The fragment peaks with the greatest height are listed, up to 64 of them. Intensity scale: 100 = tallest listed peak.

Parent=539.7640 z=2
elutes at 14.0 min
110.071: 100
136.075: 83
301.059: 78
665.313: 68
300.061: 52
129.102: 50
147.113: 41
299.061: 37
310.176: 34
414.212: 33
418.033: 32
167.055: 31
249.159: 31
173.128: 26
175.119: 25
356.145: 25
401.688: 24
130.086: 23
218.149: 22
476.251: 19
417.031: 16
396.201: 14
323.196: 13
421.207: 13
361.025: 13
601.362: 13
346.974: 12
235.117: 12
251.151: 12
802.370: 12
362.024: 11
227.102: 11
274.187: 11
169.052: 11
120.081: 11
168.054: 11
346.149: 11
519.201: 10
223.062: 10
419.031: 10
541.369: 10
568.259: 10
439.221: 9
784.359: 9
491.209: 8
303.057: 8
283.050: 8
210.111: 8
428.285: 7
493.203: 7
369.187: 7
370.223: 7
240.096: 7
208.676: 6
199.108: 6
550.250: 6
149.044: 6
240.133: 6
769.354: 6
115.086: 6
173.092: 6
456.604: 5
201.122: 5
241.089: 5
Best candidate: YLHPEEYK
How sure: 99%
PTMs: none
Theoretical neutral mass: 1077.5131 Da
Precursor mass error: +0.3 ppm
Intensity explained: 52%
Bonds covered: 6 of 7
Neutral mass: 1077.513 Da
Labelled peaks: 110.071: imm(H); 129.102: y1-H2O; 130.086: y1-NH3; 136.075: imm(Y); 147.113: y1; 199.108: internal-PE-CO; 227.102: internal-PE; 235.117: internal-HP; 249.159: a2; 251.151: internal-LH; 310.176: y2; 356.145: internal-PEE; 396.201: b3-H2O; 401.688: y6^2; 414.212: b3; 421.207: y3-H2O; 439.221: y3; 493.203: internal-HPEE; 550.250: y4-H2O; 568.259: y4; 665.313: y5; 769.354: b6; 784.359: y6-H2O; 802.370: y6

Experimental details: Digested with trypsin. Acquisition: HCD on Q Exactive.